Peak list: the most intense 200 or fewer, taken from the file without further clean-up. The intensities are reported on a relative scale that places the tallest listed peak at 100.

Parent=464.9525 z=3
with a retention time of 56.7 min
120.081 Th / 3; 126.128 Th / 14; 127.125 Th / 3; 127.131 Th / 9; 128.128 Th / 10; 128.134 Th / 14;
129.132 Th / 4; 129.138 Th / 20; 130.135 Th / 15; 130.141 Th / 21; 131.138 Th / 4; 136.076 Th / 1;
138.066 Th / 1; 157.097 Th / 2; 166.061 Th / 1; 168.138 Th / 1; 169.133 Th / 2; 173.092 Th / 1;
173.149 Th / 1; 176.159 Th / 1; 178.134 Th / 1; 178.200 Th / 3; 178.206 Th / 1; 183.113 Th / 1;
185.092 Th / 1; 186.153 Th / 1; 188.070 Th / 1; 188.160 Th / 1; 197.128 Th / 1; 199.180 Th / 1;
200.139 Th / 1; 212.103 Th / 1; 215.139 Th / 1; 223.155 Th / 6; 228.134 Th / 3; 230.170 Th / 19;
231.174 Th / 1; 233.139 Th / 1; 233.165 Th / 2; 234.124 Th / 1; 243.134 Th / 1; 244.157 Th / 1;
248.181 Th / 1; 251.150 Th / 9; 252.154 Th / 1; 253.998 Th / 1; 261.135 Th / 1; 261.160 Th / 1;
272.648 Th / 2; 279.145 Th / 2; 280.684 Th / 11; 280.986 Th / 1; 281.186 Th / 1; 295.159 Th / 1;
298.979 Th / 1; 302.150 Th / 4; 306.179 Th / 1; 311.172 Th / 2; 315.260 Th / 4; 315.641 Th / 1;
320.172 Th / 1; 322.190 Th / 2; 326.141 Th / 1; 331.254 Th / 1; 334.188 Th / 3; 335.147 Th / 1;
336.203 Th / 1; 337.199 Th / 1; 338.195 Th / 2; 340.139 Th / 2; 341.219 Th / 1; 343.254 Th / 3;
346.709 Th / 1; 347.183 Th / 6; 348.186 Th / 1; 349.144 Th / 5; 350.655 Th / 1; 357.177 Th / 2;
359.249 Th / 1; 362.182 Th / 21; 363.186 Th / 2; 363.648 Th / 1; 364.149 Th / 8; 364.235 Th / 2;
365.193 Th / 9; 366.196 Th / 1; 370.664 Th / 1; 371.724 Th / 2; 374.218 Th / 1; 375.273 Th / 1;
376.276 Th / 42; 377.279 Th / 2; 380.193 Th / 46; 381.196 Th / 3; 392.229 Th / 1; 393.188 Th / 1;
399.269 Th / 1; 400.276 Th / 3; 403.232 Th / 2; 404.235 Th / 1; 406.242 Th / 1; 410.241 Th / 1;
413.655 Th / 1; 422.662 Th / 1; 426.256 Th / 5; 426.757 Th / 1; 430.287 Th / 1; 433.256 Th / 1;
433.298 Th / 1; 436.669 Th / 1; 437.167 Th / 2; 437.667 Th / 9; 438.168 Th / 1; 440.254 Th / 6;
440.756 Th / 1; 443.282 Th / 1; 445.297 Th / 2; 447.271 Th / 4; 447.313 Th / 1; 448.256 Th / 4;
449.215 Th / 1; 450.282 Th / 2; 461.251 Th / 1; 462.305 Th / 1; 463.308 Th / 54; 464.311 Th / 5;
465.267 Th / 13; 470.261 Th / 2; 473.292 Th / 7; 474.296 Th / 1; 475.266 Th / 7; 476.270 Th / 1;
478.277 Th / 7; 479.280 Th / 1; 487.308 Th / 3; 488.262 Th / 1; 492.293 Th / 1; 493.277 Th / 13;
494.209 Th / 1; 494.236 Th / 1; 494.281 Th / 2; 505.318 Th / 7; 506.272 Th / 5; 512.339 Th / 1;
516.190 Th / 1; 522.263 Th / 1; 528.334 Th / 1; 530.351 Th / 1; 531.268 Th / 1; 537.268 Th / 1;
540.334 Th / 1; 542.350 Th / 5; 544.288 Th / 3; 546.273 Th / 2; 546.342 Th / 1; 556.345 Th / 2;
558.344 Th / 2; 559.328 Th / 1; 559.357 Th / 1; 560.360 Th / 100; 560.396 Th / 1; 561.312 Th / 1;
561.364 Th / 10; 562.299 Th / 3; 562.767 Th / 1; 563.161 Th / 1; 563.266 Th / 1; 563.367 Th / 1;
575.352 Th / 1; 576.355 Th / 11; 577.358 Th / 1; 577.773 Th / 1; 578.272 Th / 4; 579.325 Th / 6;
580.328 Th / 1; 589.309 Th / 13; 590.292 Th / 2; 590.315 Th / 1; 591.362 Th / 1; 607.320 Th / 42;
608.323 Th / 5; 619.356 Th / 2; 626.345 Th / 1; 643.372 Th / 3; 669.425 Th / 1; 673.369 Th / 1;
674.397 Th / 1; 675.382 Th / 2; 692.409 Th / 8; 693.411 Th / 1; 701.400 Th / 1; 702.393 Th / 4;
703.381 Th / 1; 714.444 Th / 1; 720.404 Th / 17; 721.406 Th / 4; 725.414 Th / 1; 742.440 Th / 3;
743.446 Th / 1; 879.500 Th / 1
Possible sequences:
* ELHINLIPSK[TMT6plex] [99%]
Modifications: a TMT 6/10/11-plex tag on K10
Formula: C61[13C]4H110N15[15N]O17
Theoretical neutral mass: 1391.8339 Da
Mass error: +1.2 ppm
Source protein: Heat shock protein HSP 90-alpha (Hsp90aa1, P07901)
Residues: 75-84
Measured neutral mass: 1391.836 Da
Order taken from the database: E1-L2
Marked peaks:
- 126.128: reporter
- 127.125: reporter
- 127.131: reporter
- 128.128: reporter
- 128.134: reporter
- 129.132: reporter
- 129.138: reporter
- 130.135: reporter
- 130.141: reporter
- 131.138: reporter
- 157.097: internal PS-CO
- 185.092: internal PS
- 200.139: internal IN-CO
- 215.139: a2
- 223.155: y2-H2O^2+
- 228.134: internal IN
- 230.170: intact tag
- 231.174: intact tag isotope
- 243.134: b2
- 251.150: internal LH
- 252.154: internal LH isotope
- 280.684: y3^2+
- 281.186: y3^2+ isotope
- 295.159: b5-H2O^2+
- 341.219: internal INL
- 359.249: y1-NH3
- 362.182: b3-H2O
- 363.186: b3-H2O isotope
- 364.235: internal LHI
- 365.193: internal HIN
- 366.196: internal HIN isotope
- 376.276: y1
- 377.279: y1 isotope
- 380.193: b3
- 381.196: b3 isotope
- 445.297: y2-H2O
- 463.308: y2
- 464.311: y2 isotope
- 475.266: b4-H2O
- 476.270: b4-H2O isotope
- 478.277: internal LHIN
- 479.280: internal LHIN isotope
- 493.277: b4
- 494.281: b4 isotope
- 542.350: y3-H2O
- 560.360: y3
- 561.364: y3 isotope
- 579.325: a5
- 580.328: a5 isotope
- 589.309: b5-H2O
- 590.292: b5-NH3
- 590.315: b5-H2O isotope
- 607.320: b5
- 608.323: b5 isotope
- 692.409: a6
- 693.411: a6 isotope
- 702.393: b6-H2O
- 703.381: b6-NH3
- 720.404: b6
- 721.406: b6 isotope

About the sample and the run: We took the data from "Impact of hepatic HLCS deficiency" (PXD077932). The sample was obtained from Mus musculus. Conditions of this sample: run type: fraction series; material: liver; genotype: Hlcs floxed; time: 24 h fasted; tmt mix: eGFP-injected control and iCre-injected Hlcs liver knockout; fraction: 3. Digestion enzyme: trypsin. Instrument: Orbitrap Fusion Lumos; fragmentation: HCD.